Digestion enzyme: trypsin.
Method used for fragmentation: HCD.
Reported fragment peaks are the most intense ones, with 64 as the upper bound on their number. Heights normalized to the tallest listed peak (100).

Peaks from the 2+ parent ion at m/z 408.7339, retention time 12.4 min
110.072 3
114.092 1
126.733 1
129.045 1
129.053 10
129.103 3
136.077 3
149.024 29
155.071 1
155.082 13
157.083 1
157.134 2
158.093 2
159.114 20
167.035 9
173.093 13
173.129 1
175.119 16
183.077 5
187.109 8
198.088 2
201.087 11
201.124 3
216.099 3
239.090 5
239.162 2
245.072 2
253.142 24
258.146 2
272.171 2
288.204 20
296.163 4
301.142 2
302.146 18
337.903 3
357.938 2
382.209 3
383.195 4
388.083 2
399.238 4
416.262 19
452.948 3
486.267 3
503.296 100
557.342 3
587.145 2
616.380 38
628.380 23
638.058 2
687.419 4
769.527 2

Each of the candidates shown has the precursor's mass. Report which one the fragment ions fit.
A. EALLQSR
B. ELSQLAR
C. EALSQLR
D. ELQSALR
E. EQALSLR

Answer: C
How many b and y ions match? 5 for A, 2 for B, 7 for C, 3 for D and 3 for E.

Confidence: very strong, 99%
Annotation: y4 = 503.30 | y5 = 616.38 | y2 = 288.20 | y3 = 416.26 | y1 = 175.12 | a2 = 173.09 | b2 = 201.09 | b2-18 = 183.08 | y6 = 687.42 | y3-17 = 399.24 | b3-18 = 296.16 | b4-18 = 383.20 | y4-17 = 486.27 | SQ internal = 216.10 | LS internal = 201.12 | y1-17 = 158.09 | SQ-18 internal = 198.09 | LS-28 internal = 173.13